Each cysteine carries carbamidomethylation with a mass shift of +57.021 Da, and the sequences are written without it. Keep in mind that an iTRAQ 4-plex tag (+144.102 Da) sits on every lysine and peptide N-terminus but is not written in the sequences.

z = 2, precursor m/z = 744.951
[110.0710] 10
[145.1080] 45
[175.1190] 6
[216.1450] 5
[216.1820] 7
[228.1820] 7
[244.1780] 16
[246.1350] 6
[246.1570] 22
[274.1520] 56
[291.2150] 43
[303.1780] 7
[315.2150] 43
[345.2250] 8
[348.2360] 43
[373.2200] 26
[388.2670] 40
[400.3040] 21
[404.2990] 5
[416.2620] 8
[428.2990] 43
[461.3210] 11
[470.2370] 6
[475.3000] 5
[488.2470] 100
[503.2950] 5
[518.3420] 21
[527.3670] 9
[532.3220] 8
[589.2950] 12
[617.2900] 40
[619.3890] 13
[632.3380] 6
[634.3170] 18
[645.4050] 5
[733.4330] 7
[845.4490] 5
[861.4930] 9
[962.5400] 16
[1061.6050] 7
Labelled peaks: 291.2150: y1+ +K; 348.2360: y2+ +G; 461.3210: y3+ +I; 518.3420: y4+ +G; 619.3890: y5+ +T; 733.4330: y6+ +N; 861.4930: y8+ +GA; 962.5400: y9+ +T; 1061.6050: y10+ +V; 244.1780: b1+ +V; 315.2150: b2+ +A; 428.2990: b3+ +I; 527.3670: b4+ +V; 216.1820: a1+; 400.3040: a3+; 145.1080: tag ion
Best hit: VAIVTGANTGIGK, 0.99
Bond coverage: 11 of 12
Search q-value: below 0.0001
From protein: Retinol dehydrogenase 11 (Rdh11, Q9QYF1)
Residues: 40-52
Organism: Mus musculus
Observed mass: 1487.887 Da

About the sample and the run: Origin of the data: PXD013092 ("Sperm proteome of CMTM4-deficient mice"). The sample analysed here came from Mus musculus. Digestion enzyme: trypsin. What were the spectra measured on? Q Exactive.